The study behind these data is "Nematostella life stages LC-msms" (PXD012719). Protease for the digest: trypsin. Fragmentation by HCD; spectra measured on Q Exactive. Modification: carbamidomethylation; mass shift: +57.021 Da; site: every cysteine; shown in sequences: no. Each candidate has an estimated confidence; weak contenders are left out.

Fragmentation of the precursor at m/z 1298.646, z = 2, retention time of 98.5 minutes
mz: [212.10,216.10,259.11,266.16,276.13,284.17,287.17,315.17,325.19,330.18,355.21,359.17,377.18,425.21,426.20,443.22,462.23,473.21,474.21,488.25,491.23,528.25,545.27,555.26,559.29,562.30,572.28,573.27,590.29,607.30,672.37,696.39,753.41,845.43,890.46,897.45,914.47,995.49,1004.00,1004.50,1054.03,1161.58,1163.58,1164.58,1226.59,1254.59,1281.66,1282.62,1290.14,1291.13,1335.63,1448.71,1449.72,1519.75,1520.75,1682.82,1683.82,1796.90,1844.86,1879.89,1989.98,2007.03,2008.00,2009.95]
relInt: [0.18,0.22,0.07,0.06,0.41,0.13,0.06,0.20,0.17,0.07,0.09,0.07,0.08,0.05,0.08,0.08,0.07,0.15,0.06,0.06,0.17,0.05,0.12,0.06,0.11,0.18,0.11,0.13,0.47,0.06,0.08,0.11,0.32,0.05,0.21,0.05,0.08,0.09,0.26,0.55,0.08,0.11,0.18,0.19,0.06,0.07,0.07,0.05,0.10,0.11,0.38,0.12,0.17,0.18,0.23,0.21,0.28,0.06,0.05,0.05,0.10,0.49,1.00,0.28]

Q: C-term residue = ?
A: That is lysine (K).

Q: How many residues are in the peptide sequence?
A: A total of 23 residues.

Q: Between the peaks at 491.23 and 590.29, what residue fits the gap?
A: The interval measures 99.06 and matches valine (V), residue mass 99.07.

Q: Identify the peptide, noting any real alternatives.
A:
  FQTNVPNIYAIGDCIHGPMLAHK, probability 0.99

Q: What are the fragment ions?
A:
284.17 y2 +HK
355.21 y3 +A
696.39 y6 +PML
753.41 y7 +G
890.46 y8 +H
1163.58 y10 +CI
1335.63 y12 +GD
1448.71 y13 +I
1519.75 y14 +A
1682.82 y15 +Y
1004.00 y18^2 +PNI
276.13 b2 +FQ
377.18 b3 +T
491.23 b4 +N
590.29 b5 +V
914.47 b8 +PNI
266.16 y2-18
1989.98 y18-17
995.49 y18-17^2
259.11 b2-17
359.17 b3-18
473.21 b4-18
572.28 b5-18
573.27 b5-17
897.45 b8-17
562.30 a5
212.10 PN internal
216.10 TN internal
315.17 TNV internal
325.19 PNI internal
425.21 NVPN internal
443.22 QTNV internal
462.23 NIYA internal
488.25 PNIY internal
559.29 PNIYA internal
672.37 PNIYAI internal
1004.50 y18^2 iso1
1164.58 y10 iso1
1449.72 y13 iso1
1520.75 y14 iso1
1683.82 y15 iso1

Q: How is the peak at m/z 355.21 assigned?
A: That peak, m/z 355.21, is y3: the last 3 residues (AHK), charge 1+.

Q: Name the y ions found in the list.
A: y2, y3, y6, y7, y8, y10, y12, y13, y14, y15 and y18.